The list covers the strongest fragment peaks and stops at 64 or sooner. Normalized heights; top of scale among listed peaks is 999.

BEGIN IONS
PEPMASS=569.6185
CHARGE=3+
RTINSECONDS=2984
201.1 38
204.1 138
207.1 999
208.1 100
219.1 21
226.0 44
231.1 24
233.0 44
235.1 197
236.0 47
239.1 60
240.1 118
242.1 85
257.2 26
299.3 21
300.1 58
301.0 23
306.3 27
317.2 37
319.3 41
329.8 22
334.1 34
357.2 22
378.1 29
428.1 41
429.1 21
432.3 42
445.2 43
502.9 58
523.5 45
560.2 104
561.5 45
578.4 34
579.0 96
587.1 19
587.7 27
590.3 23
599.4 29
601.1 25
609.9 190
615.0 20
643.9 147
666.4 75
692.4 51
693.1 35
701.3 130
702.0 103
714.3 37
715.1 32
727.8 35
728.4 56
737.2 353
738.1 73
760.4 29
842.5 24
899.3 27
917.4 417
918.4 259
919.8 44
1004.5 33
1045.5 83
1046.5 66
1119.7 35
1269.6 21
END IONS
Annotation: a2 = 207.1, y8 = 917.4, y13++ = 737.2, y8 13C = 918.4, b2 = 235.1, y11++ = 643.9, y2 = 204.1, y12++ = 701.3, y9 = 1045.5, y9 13C = 1046.5, y6 = 692.4, y4 = 432.3, y3 = 319.3
Suggested sequence: SFADLQKPQMELDGK (high, 99%)
Modifications: none
Molecular formula: C74H119N19O25S
Monoisotopic mass: 1705.8345 Da
Matched intensity: 55%
Observed mass: 1705.834 Da
Termini: one end was not made by the enzyme

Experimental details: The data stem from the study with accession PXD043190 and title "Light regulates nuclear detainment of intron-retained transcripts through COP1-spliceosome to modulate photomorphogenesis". Sample from Arabidopsis thaliana. The sample: genotype: DCS6 overexpression (YFP tag); treatment: immunoprecipitation bait DCS6 (YFP tag). Enzyme: trypsin. Instrument: Orbitrap Fusion, HCD. The fragment scans are low resolution (about ±0.5 m/z).